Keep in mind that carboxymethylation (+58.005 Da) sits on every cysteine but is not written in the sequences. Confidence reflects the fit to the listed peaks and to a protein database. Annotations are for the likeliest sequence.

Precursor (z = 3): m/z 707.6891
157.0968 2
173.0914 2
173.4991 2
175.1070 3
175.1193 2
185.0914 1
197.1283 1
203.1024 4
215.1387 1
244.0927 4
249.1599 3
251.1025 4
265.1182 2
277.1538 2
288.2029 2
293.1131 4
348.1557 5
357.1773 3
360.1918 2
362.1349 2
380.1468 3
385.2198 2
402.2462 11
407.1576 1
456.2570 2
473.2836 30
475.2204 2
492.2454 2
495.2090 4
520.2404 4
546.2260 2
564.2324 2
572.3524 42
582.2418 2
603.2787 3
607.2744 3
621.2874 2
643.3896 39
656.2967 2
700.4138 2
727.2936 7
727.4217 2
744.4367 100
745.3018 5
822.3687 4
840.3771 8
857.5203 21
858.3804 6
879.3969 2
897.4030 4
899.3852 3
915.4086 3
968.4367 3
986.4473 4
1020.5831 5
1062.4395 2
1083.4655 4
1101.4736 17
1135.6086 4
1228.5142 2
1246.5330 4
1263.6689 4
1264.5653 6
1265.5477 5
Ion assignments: 175.1193 (y1) | 288.2029 (y2) | 402.2462 (y3) | 473.2836 (y4) | 572.3524 (y5) | 643.3896 (y6) | 744.4367 (y7) | 857.5203 (y8) | 1020.5831 (y9) | 1135.6086 (y10) | 1263.6689 (y12) | 203.1024 (b2) | 495.2090 (b4) | 582.2418 (b5) | 745.3018 (b6) | 858.3804 (b7) | 915.4086 (b8) | 986.4473 (b9) | 1101.4736 (b10) | 385.2198 (y3-NH3) | 456.2570 (y4-NH3) | 185.0914 (b2-H2O) | 348.1557 (b3-H2O) | 564.2324 (b5-H2O) | 727.2936 (b6-H2O) | 840.3771 (b7-H2O) | 897.4030 (b8-H2O) | 968.4367 (b9-H2O) | 1083.4655 (b10-H2O) | 1246.5330 (b11-H2O) | 175.1070 (a2) | 173.0914 (int. TA) | 197.1283 (int. IT-H2O) | 215.1387 (int. IT) | 244.0927 (int. GAD) | 249.1599 (int. YL-CO) | 251.1025 (int. SY) | 265.1182 (int. TY) | 277.1538 (int. YL) | 293.1131 (int. YE) | 357.1773 (int. LGAD) | 362.1349 (int. YES-H2O) | 380.1468 (int. YES) | 407.1576 (int. GADY)
Best match: TTYESYLGADYITAVANLR 99%
Modifications: none
Precursor mass error: +1.4 ppm
Cleavages seen: 16 of 18
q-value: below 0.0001

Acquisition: The material is from Sus scrofa. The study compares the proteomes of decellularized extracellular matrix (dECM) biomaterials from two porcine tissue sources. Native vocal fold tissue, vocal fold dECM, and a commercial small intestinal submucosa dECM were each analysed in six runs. The peptides result from digestion with trypsin. What were the spectra measured on? Orbitrap Fusion.